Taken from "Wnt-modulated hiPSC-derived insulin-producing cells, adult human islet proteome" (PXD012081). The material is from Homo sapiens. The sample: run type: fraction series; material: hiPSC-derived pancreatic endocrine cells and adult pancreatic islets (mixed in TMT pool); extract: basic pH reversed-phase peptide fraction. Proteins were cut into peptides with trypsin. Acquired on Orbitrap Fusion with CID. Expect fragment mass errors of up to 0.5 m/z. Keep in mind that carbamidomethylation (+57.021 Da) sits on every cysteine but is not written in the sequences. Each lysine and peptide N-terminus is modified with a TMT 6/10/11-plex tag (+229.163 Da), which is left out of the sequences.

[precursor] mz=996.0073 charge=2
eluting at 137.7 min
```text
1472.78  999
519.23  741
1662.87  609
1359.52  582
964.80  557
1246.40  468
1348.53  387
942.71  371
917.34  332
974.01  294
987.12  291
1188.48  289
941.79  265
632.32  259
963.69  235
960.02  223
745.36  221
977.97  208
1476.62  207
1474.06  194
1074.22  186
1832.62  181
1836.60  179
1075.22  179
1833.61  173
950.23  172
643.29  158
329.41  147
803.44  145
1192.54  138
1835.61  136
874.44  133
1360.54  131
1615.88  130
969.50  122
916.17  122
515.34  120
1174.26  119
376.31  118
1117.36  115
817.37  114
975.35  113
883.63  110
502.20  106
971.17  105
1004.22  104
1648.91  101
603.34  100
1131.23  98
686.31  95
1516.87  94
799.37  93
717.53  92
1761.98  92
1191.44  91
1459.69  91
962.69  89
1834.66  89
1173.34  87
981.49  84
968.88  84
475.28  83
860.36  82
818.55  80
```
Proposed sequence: VWQCGGSLEIIPCSR
Certainty: 99%
Runners-up: none close
Mods: only the fixed ones
Calculated mass: 1989.9967 Da
Mass error: +1.7 ppm
Cleavages seen: 11 of 14
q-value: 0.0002
Protein's organism: Homo sapiens
Fragment ions:
502.20,y4-NH3
515.34,b2
519.23,y4
632.32,y5
643.29,b3
745.36,y6
803.44,b4
860.36,b5
874.44,y7
917.34,b6
969.50,y8-H2O
987.12,precursor-H2O++
1004.22,b7
1074.22,y9
1117.36,b8
1188.48,y11
1246.40,b9
1348.53,y12
1359.52,b10
1360.54,b10 isotope
1472.78,b11
1476.62,y13
1662.87,y14